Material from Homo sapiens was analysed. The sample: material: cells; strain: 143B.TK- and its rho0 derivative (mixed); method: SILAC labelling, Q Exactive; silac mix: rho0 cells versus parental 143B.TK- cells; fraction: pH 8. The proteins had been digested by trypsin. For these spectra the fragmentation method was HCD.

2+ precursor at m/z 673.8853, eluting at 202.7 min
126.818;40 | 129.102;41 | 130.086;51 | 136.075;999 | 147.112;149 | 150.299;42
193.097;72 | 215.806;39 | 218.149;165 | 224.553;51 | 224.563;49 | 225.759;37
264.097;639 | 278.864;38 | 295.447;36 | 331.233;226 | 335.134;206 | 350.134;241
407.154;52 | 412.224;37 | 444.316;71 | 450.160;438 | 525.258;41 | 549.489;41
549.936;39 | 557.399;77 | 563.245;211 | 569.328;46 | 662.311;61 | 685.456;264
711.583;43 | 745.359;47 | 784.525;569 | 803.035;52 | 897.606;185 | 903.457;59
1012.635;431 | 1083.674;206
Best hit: [Carbamyl]-GYADIVQLLLAK
Match confidence: 99%
Next best: none close
Modified residues: carbamylation on the N-terminus; Chemical formula: C62H103N15O18; Explained intensity: 87%; Bond coverage: 10 of 11; Organism: Homo sapiens; Measured neutral mass: 1345.756 Da
Peak labels: y1-H2O at 129.102 | y1-NH3 at 130.086 | immonium Y at 136.075 | y1 at 147.112 | y2 at 218.149 | b2 at 264.097 | y3 at 331.233 | b3 at 335.134 | YAD internal at 350.134 | y4 at 444.316 | b4 at 450.160 | y5 at 557.399 | b5 at 563.245 | b6 at 662.311 | y6 at 685.456 | y7 at 784.525 | y8 at 897.606 | b8 at 903.457 | y9 at 1012.635 | y10 at 1083.674